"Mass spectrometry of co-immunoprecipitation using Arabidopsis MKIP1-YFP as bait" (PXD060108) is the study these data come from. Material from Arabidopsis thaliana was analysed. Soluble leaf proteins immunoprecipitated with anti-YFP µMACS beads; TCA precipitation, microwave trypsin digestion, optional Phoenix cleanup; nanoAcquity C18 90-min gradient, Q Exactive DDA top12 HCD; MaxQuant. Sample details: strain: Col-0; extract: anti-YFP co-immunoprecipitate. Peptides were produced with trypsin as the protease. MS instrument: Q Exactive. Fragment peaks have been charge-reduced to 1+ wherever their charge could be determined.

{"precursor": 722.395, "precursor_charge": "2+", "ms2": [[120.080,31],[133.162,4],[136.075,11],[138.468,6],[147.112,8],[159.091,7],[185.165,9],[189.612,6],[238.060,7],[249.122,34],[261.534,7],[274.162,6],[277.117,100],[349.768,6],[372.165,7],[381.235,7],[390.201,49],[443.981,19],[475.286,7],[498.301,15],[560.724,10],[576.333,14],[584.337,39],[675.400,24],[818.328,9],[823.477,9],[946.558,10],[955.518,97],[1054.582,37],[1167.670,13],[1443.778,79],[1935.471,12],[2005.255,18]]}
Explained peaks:
147.112 y1
498.301 y4
955.518 y8
1054.582 y9
1167.670 y10
584.337 y10 2+
277.117 b2
390.201 b3
249.122 a2
1443.778 prec
120.080 imm. F
Top candidate: FELVDQLTHLTK
Probability correct: 90%
Modified residues: none; Share of listed intensity explained: 70%; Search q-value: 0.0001; Observed mass: 1442.775 Da; Order taken from the database: F1-E2, D5-T8, H9-T11